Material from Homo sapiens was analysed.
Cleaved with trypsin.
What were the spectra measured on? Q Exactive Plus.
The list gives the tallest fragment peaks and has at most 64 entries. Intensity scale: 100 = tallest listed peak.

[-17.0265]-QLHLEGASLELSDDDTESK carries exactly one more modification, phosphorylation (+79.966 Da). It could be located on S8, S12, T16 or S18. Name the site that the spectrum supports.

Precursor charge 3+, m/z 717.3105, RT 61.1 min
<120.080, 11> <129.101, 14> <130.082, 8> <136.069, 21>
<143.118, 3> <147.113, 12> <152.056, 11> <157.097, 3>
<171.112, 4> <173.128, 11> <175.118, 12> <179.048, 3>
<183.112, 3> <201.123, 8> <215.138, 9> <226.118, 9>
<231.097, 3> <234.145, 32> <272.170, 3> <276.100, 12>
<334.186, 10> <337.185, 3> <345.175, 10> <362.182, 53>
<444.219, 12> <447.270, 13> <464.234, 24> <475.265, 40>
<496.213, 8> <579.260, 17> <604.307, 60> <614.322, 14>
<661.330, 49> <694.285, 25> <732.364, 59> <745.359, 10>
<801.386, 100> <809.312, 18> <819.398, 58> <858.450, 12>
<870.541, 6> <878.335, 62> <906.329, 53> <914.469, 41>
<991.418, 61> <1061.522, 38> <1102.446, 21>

With the modification on S12 there is a fit to b(8) at 819.398 and b(10) at 1061.522; with it on S8 there is not. The evidence from y(4) at 464.234, y(6) at 694.285 and y(7) at 809.312 fits S12 and not T16. When tested against y(2) at 234.145, y(4) at 464.234 and y(6) at 694.285, the placement at S12 holds and the placement at S18 does not. With the modification at S12, the peptide reads [-17.0265]-QLHLEGASLELS[+79.9663]DDDTESK.

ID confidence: 99%
Explained peaks: 129.101 is y(1)-H2O; 147.113 is y(1); 173.128 is int. SL-CO; 183.112 is int. SL-H2O; 201.123 is int. SL; 231.097 is int. TE; 234.145 is y(2); 334.186 is a(3); 345.175 is y(3)-H2O; 362.182 is b(3); 447.270 is a(4); 464.234 is y(4); 475.265 is b(4); 496.213 is y(9)-H3PO4++; 579.260 is y(5); 604.307 is b(5); 661.330 is b(6); 694.285 is y(6); 732.364 is b(7); 801.386 is b(8)-H2O; 809.312 is y(7); 819.398 is b(8); 878.335 is y(8)-H3PO4; 914.469 is b(9)-H2O; 991.418 is y(9)-H3PO4; 1061.522 is b(10)